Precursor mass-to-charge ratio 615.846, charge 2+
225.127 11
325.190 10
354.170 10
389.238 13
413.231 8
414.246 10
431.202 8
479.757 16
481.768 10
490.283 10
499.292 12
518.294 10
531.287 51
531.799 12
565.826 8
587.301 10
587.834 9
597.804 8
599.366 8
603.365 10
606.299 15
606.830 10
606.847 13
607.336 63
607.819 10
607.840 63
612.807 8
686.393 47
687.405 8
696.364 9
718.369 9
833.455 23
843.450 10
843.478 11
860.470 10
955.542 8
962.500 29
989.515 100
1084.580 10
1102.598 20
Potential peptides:
1) KIEQQ[Deamidated]LTLEK (confidence 85%)
2) KIEQ[Deamidated]QLTLEK (confidence 5%)
Too few site-determining ions to place the modification firmly.
Molecular formula: C54H95N13O19
Calculated monoisotopic mass: 1229.6867 Da
Matched intensity: 47%
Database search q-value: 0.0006
Protein match: Leukocyte elastase inhibitor (SERPINB1, Q1JPB0)
Position in protein: 244-253
Measured neutral mass: 1229.677 Da
Order not fixed by the main ion series: none
Peaks accounted for under the best match: 389.24 is y3, 490.28 is y4, 603.37 is y5, 860.47 is y7, 989.52 is y8, 1102.60 is y9, 499.29 is b4, 955.54 is b8, 1084.58 is b9, 843.45 is y7-NH3, 606.85 is precursor-H2O++, 607.34 is precursor-NH3++, 607.84 is precursor-NH3++ M+1

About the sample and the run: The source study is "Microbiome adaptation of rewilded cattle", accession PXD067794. organism=Bos taurus. Recorded for this sample: material: feces; setting: rewilded free-ranging herd, forest and coastal foraging; extract: microbial cell protein, in-gel tryptic digest. enzyme=trypsin. Recorded on timsTOF Pro.